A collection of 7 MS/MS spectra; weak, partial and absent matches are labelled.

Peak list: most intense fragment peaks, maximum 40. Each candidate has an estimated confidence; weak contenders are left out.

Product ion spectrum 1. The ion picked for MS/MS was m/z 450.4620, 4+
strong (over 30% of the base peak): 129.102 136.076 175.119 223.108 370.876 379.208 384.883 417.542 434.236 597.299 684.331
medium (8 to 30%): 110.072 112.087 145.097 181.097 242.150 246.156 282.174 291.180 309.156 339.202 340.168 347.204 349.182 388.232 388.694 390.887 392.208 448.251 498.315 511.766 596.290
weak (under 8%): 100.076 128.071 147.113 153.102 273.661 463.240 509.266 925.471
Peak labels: no ion series assigned
Peptide call: no confident match

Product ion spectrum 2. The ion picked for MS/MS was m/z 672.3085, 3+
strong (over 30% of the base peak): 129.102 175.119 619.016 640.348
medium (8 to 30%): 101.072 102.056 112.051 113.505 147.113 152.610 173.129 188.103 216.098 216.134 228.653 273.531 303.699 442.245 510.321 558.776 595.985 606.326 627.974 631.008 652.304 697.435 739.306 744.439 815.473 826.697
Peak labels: no ion series assigned
Peptide call: no peptide assigned

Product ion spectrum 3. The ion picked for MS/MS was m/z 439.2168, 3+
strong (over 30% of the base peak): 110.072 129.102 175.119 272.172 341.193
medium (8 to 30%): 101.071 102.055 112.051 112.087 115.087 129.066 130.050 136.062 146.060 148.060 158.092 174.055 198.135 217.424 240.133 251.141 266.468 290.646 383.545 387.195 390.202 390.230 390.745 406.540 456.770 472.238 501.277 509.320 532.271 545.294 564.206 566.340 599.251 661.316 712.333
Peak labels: no ion series assigned
Peptide call: none found

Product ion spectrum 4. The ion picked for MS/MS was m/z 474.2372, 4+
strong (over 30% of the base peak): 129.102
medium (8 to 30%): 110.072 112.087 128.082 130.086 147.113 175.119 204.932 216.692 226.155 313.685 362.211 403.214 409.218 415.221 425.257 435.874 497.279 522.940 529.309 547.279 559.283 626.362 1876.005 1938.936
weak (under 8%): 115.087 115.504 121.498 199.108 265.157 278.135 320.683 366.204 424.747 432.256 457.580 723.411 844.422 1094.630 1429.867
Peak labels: no ion series assigned
Peptide call: no reliable match

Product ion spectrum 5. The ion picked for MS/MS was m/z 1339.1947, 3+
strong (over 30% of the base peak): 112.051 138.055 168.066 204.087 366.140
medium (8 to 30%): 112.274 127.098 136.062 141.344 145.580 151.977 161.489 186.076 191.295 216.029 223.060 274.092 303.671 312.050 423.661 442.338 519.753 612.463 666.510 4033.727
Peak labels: no ion series assigned
Peptide call: none found

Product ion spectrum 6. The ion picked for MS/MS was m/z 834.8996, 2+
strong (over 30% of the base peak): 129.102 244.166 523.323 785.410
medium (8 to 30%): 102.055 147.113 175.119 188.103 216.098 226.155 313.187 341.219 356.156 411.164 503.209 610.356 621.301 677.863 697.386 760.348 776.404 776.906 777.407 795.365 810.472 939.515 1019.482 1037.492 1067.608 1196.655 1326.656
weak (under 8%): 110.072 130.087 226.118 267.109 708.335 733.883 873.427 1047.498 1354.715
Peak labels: no ion series assigned
Peptide call: unidentified

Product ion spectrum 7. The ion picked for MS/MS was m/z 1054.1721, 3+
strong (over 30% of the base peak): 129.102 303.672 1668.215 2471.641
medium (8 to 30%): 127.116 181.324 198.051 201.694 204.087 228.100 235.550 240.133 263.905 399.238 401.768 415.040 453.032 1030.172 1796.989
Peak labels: no ion series assigned
Peptide call: none found

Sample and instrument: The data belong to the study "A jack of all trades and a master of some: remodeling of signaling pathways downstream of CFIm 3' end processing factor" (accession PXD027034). The sample was sourced from Homo sapiens. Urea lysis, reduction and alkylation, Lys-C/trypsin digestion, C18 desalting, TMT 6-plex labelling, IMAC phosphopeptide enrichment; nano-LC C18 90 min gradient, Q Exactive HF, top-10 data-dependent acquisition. The mass spectrometer was Q Exactive HF.